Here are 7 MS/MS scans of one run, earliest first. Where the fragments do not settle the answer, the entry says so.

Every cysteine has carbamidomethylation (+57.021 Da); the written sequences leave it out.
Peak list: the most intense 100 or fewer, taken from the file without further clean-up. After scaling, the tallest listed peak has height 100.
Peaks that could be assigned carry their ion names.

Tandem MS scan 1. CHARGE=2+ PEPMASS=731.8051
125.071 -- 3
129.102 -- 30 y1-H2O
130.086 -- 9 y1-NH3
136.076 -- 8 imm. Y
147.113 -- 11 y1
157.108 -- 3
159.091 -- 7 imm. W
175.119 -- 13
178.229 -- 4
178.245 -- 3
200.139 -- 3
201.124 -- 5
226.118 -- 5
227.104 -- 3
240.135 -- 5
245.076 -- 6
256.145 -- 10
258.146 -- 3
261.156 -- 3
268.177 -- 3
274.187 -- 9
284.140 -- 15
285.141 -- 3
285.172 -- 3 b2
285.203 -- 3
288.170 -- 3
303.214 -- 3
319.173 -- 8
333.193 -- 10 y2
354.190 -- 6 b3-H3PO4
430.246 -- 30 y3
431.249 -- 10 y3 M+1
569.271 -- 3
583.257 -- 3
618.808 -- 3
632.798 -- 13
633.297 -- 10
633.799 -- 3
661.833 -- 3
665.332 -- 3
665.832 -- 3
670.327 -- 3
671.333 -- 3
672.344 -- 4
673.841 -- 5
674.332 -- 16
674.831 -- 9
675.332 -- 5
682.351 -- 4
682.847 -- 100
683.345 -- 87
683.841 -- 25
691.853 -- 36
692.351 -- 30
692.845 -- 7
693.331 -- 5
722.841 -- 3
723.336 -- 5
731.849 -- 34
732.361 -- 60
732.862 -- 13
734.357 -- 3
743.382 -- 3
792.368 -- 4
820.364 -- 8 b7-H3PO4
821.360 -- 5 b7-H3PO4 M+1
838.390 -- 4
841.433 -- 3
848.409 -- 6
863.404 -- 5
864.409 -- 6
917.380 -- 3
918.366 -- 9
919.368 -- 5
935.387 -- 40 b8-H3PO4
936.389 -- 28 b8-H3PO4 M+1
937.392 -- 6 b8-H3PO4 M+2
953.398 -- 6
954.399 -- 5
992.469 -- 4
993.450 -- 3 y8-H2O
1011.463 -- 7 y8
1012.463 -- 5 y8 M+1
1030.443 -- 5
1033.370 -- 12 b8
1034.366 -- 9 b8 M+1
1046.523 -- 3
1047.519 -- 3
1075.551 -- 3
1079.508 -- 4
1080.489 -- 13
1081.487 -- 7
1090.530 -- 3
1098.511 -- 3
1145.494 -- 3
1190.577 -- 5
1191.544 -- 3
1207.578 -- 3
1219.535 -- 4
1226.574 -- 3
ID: RQS(ph)SSYEDPWK - 0.60; alternatively RQSS(ph)SYEDPWK - 0.25; alternatively RQSSS(ph)YEDPWK - 0.15
Same sequence; the site is what is uncertain.
Protein: RalBP1-associated Eps domain-containing protein 1 (Reps1, O54916)

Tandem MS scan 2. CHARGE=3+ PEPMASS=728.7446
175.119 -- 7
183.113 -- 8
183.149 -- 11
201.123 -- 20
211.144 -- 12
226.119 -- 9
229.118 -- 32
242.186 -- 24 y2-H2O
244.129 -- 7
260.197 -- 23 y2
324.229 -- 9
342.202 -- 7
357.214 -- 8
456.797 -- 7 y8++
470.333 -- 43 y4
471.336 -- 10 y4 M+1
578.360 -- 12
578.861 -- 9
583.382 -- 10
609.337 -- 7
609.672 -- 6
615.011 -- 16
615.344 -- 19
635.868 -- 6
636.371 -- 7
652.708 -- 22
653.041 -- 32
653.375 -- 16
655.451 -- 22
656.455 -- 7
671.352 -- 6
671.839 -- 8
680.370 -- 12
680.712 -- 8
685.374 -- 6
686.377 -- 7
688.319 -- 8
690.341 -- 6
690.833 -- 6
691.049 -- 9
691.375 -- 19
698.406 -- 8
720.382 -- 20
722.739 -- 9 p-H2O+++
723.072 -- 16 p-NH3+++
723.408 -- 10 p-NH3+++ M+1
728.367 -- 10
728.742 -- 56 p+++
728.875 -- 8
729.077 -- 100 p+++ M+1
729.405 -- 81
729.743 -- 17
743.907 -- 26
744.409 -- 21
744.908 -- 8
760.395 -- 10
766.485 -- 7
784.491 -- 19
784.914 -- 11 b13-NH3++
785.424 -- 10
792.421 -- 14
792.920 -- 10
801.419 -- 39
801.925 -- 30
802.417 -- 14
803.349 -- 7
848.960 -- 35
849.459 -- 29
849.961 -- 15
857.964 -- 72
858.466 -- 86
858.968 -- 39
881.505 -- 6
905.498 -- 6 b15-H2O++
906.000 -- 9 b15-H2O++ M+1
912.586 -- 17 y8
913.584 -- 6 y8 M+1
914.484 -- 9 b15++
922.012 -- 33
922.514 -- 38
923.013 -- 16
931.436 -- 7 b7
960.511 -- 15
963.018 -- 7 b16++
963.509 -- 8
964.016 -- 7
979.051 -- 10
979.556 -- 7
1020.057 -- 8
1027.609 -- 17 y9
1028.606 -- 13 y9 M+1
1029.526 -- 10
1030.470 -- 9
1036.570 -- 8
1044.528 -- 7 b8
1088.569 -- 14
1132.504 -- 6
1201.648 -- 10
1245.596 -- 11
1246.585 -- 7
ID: RFFTS(ph)LVLLDLISEIPLK - 0.65; alternatively RFFT(ph)SLVLLDLISEIPLK - 0.20
Same sequence; the site is what is uncertain.

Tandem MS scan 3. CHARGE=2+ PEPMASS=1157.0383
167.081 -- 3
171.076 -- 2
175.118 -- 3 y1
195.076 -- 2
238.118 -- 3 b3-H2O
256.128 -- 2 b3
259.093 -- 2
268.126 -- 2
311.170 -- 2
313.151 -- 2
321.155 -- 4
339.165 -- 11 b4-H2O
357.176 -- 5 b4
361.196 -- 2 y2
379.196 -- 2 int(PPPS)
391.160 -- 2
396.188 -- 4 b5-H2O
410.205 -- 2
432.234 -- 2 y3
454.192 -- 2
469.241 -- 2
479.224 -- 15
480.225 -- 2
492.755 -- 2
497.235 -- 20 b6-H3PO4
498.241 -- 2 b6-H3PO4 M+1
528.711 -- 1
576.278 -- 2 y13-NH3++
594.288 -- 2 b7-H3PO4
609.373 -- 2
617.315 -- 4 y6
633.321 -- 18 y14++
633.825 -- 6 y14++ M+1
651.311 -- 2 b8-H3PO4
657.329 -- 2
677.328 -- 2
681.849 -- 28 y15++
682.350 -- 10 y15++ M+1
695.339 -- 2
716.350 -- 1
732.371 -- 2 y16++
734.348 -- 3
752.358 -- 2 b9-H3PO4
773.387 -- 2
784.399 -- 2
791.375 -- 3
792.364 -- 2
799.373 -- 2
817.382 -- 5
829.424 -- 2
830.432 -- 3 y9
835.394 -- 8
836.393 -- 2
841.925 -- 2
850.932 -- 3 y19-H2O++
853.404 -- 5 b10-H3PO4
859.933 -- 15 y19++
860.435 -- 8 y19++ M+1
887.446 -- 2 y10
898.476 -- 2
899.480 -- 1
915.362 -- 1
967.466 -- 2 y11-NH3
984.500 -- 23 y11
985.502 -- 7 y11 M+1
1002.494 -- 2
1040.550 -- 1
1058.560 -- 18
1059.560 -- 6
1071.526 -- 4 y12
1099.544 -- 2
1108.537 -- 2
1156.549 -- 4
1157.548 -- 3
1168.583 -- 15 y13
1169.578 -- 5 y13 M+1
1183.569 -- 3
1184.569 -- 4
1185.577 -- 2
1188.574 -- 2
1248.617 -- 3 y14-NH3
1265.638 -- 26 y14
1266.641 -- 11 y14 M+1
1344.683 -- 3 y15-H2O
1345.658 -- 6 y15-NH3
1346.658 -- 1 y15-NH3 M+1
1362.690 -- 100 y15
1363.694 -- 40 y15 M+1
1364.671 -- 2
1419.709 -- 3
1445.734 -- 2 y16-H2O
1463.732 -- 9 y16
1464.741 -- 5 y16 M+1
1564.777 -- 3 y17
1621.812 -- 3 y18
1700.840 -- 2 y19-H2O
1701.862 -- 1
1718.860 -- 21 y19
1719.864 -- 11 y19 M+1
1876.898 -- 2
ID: ASPTGT(ph)PGTTPPPSPGGGVGGAAWR - 0.95
Protein: Serine/threonine-protein kinase BRSK1 (Brsk1, Q5RJI5)

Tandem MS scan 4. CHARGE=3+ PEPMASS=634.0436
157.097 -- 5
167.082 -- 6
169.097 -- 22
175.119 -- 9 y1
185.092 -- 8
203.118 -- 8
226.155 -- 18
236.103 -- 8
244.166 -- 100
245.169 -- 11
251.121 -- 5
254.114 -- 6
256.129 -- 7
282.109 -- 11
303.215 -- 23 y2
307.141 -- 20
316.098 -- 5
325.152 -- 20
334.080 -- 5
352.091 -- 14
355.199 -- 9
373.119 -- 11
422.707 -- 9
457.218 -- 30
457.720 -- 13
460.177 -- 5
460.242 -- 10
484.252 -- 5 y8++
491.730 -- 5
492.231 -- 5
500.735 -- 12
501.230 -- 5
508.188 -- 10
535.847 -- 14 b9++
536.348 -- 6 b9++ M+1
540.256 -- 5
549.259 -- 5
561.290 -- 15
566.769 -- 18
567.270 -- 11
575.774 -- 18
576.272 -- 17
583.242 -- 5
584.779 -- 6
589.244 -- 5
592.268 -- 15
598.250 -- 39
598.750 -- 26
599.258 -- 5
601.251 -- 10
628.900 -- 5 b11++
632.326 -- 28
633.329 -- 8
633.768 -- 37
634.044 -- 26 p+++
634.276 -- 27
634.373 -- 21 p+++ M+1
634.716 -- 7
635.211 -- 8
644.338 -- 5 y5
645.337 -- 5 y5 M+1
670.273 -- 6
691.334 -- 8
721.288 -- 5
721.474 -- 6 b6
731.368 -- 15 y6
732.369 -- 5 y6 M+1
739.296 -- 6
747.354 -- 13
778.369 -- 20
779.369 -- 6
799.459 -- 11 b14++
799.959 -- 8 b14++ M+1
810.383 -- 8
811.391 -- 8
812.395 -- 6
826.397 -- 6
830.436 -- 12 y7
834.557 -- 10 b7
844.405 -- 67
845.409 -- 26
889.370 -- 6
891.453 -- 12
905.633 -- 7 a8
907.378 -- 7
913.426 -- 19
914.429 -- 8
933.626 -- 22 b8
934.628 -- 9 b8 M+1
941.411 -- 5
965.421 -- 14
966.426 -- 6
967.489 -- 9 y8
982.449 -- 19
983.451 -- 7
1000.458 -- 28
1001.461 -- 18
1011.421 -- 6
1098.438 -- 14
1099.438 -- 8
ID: RPLILQLVHVSPEDKR - 0.90
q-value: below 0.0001; Protein: Dynamin-1-like protein (Dnm1l, Q8K1M6)

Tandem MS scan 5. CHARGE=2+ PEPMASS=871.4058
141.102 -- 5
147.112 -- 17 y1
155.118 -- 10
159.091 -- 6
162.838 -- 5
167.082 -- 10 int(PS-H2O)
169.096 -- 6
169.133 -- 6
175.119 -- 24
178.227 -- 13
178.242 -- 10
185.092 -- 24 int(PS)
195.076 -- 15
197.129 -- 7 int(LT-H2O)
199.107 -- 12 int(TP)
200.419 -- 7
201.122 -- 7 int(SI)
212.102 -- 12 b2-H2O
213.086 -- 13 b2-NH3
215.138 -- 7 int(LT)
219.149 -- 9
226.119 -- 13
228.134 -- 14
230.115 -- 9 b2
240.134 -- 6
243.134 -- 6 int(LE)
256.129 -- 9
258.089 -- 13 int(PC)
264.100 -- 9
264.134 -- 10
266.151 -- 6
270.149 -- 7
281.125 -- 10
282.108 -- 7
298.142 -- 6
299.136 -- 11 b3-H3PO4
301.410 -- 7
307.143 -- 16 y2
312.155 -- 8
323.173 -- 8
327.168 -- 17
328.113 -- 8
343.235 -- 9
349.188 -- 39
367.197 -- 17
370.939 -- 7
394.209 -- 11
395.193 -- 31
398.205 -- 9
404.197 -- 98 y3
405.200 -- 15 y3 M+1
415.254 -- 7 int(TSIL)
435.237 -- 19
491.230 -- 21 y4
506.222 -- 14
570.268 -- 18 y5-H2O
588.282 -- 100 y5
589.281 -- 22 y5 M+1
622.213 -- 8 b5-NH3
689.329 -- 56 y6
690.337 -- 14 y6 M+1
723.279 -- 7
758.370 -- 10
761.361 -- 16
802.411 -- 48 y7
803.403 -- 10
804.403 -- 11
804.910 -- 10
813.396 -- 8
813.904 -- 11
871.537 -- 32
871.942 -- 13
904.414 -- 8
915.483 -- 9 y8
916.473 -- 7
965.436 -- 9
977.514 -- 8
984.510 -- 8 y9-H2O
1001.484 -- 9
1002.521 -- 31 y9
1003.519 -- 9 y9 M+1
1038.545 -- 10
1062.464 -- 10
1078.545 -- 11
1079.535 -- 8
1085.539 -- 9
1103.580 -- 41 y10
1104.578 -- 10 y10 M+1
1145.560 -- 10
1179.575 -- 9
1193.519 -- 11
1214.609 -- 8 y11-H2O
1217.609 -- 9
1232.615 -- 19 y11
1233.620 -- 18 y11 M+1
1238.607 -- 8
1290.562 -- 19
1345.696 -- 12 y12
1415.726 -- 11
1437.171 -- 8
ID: QTS(ph)LETSILTPSPCK - 0.98
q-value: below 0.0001; Protein: Hamartin (Tsc1, Q9EP53)

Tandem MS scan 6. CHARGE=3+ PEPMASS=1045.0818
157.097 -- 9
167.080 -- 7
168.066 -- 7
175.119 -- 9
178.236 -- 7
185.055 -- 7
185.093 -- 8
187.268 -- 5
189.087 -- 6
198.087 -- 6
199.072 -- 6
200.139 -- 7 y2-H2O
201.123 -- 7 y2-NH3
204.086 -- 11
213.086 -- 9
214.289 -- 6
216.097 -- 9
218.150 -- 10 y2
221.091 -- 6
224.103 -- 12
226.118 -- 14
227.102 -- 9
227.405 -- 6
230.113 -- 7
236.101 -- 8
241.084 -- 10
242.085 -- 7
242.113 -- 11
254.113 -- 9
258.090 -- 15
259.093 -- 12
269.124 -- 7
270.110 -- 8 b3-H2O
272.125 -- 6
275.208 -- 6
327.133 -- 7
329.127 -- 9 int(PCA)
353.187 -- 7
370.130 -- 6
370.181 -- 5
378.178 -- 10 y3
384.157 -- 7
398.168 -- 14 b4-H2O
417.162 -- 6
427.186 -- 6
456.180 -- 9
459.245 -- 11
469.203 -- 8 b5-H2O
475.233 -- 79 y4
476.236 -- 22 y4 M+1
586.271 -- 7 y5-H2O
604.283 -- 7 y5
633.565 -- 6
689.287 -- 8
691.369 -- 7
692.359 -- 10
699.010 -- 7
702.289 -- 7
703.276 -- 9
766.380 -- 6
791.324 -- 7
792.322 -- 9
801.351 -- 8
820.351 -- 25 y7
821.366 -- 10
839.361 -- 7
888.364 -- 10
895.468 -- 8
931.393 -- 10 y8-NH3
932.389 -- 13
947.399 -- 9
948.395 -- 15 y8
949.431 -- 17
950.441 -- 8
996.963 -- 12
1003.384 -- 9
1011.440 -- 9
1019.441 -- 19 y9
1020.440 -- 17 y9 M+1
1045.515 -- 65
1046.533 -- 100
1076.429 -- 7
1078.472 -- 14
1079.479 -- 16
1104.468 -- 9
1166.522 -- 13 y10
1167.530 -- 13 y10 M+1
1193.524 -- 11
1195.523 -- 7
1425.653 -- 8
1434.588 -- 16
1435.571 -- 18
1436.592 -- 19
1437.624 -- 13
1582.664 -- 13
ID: EGTQAS(ph)EGYFSQSQEEEFAQSEEPCAK - 0.25; alternatively EGTQASEGYFS(ph)QSQEEEFAQSEEPCAK - 0.25; alternatively EGTQASEGYFSQS(ph)QEEEFAQSEEPCAK - 0.20; alternatively EGTQASEGY(ph)FSQSQEEEFAQSEEPCAK - 0.10
Same sequence; the site is what is uncertain.

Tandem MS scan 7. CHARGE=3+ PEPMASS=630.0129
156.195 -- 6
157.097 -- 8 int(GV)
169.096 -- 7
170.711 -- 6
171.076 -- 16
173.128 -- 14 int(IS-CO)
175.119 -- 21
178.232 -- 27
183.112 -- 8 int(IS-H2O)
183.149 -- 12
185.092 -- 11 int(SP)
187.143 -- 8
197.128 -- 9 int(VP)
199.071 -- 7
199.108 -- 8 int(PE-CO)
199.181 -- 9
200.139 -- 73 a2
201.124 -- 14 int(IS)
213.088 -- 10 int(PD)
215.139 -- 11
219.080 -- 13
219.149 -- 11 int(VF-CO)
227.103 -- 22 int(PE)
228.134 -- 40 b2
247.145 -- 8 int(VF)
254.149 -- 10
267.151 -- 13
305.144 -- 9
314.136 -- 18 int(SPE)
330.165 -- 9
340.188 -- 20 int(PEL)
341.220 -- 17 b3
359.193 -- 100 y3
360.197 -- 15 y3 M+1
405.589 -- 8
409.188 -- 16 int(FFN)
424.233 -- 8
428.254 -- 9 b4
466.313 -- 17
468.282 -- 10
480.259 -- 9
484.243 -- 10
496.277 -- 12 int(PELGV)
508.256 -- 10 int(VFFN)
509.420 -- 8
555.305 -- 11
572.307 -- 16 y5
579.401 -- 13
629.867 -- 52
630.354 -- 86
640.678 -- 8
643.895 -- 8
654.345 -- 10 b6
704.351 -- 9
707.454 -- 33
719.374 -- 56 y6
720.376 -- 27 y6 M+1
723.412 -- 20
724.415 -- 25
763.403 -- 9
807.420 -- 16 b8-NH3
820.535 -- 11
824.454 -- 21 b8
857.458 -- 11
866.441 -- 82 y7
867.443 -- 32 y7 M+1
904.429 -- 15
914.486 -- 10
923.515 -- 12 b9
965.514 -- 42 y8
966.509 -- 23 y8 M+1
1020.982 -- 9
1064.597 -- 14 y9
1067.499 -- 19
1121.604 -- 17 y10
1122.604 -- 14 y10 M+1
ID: NLISPELGVVFFNVPDK - 0.99
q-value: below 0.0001; Protein: Microtubule-associated protein 1A (Map1a, Q9QYR6)

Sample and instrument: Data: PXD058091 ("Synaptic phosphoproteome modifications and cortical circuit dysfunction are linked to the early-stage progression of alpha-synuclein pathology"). Organism(s): Mus musculus. The sample: strain: C57; material: sensorimotor cortex homogenate; treatment: alpha-synuclein preformed fibrils; time: 3 months post-injection; extract: phosphopeptide enrichment (PolyMAC). The proteins underwent trypsin digestion. Acquisition: HCD on Orbitrap Fusion Lumos.